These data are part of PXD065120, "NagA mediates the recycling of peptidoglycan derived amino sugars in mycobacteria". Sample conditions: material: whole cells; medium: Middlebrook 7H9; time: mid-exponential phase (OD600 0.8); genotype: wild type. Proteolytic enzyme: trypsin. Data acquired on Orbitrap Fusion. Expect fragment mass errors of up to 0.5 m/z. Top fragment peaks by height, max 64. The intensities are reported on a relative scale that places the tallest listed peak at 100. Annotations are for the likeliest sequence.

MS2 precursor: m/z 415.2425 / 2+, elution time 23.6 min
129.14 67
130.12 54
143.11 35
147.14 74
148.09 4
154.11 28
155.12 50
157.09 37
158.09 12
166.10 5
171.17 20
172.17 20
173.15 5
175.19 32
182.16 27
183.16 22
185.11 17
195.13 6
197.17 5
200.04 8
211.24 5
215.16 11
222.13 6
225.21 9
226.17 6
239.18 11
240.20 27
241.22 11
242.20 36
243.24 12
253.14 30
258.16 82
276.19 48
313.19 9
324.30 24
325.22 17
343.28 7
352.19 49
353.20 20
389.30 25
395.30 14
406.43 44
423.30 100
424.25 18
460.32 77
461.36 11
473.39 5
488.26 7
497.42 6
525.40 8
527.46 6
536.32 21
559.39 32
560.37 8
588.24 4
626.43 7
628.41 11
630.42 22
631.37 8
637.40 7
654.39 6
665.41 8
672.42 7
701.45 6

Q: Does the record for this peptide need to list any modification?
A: Nope.

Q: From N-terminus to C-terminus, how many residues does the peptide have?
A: Peptide length = 8 residues.

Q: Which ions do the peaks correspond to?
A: [(147.14, "y1 +K"), (276.19, "y2 +E"), (389.30, "y3 +I"), (460.32, "y4 +A"), (559.39, "y5 +V"), (630.42, "y6 +A"), (701.45, "y7 +A"), (200.04, "b2 +QA"), (129.14, "y1-18"), (182.16, "b2-18"), (253.14, "b3-18"), (352.19, "b4-18"), (423.30, "b5-18"), (536.32, "b6-18"), (665.41, "b7-18"), (172.17, "a2"), (406.43, "p-18^2+"), (461.36, "y4 isotope"), (560.37, "y5 isotope"), (631.37, "y6 isotope")]

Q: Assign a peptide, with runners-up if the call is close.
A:
- QAAVAIEK (confidence 0.99)

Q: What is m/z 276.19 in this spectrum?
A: For m/z 276.19, the assignment is y2: the last 2 residues (EK), charge 1+.

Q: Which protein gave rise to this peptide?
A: Broad-specificity linear acyl-CoA dehydrogenase FadE5 (fadE5, Q3L887), residues 551 to 558.

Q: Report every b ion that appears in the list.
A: b2.

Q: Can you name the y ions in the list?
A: y1, y2, y3, y4, y5, y6 and y7.